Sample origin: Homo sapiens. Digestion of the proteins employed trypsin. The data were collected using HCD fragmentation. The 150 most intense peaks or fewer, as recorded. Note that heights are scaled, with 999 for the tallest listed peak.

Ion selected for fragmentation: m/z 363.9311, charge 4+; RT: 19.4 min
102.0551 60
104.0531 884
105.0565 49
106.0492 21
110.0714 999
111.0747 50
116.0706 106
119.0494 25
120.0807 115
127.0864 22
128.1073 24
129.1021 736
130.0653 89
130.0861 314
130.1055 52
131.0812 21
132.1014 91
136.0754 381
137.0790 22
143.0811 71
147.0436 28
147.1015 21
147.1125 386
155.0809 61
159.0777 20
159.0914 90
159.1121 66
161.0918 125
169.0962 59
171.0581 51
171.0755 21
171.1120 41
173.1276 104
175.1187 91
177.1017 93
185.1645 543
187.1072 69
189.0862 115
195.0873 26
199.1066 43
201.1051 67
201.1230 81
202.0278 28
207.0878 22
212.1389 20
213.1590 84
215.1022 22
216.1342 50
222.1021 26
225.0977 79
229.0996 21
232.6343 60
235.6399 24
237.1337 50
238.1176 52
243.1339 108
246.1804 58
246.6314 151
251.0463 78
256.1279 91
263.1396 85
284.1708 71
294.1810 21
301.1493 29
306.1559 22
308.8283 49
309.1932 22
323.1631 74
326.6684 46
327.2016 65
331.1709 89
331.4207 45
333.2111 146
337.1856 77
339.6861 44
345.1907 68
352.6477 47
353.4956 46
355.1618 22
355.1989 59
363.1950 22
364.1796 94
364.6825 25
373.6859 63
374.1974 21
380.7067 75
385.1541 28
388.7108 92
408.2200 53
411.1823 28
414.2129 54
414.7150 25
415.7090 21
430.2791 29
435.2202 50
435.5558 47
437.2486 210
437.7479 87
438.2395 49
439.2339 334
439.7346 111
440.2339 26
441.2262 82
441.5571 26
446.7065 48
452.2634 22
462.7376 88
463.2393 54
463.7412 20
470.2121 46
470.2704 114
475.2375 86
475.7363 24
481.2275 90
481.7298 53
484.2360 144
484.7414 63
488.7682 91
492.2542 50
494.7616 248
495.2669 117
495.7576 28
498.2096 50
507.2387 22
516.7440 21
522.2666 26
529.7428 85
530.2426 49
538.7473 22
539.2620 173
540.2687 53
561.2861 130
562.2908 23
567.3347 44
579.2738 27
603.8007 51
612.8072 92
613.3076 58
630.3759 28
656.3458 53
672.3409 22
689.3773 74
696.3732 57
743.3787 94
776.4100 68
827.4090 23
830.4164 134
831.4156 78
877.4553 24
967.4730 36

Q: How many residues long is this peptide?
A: Its length is 13 residues.

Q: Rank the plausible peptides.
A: MPGTVHSSWHSVK (confidence 99%)

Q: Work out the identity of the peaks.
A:
imm(H) 110.0714
imm(M) 104.0531
y1-H2O 129.1021
y1 147.1125
y1-NH3 130.0861
y3 333.2111
y8^2 484.2360
y7 830.4164
y4 470.2704
y6 743.3787
y11^2 612.8072
internal PGT 256.1279
imm(W) 159.0914
y12^4 331.1709
y8-H2O^2 475.2375
y12^3 441.2262
y7 M+1 831.4156
y8^3 323.1631
a2 201.1051
y8^2 M+1 484.7414
internal PGTV 355.1989
y2 246.1804
y11^2 M+1 613.3076
y5 656.3458
internal PGT-H2O 238.1176
y1-H2O M+1 130.1055
y11-H2O^2 603.8007
internal PGTVH 492.2542
internal HSSW 498.2096
imm(H) M+1 111.0747
imm(M) M+1 105.0565
y12^4 M+1 331.4207
y8 967.4730
y12^3 M+1 441.5571
y8-H2O^2 M+1 475.7363
y4^2 235.6399
y4-H2O 452.2634
b2 229.0996
y7^2 415.7090